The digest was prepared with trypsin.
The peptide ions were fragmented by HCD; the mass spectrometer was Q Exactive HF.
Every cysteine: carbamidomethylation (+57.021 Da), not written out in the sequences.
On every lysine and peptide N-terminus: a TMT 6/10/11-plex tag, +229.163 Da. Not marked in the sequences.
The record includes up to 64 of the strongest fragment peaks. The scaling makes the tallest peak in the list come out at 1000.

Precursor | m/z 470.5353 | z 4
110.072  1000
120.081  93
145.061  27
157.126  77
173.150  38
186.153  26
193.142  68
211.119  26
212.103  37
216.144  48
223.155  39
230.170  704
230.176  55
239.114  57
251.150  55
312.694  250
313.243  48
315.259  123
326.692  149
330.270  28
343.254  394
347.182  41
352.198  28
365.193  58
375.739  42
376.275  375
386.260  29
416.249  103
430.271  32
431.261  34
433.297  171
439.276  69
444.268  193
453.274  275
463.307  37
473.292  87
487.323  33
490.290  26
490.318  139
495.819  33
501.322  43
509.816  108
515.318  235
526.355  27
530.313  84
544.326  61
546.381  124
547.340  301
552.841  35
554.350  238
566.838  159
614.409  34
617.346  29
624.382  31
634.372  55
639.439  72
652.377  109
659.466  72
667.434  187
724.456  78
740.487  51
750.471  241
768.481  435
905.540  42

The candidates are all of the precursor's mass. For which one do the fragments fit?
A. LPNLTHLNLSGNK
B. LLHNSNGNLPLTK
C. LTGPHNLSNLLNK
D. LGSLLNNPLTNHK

A (LPNLTHLNLSGNK). Tally of matched b and y ions: 12 for A, 2 for B, 4 for C and 2 for D.

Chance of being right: 0.99
Peak assignments:
Imm-H: 110.072
internal SG: 145.061
internal TH-CO: 211.119
internal PN: 212.103
internal HL-CO: 223.155
tag ion: 230.170
internal TH: 239.114
internal HL: 251.150
a1: 315.259
b1: 343.254
internal LTH: 352.198
internal HLN: 365.193
y1: 376.275
b6-H2O 2+: 444.268
b6 2+: 453.274
y2-NH3: 473.292
y2: 490.318
b7 2+: 509.816
a3: 526.355
y3-NH3: 530.313
y3: 547.340
b3: 554.350
b8 2+: 566.838
y4-NH3: 617.346
y4: 634.372
a4: 639.439
b4: 667.434
a5: 740.487
b5-H2O: 750.471
b5: 768.481
b6: 905.540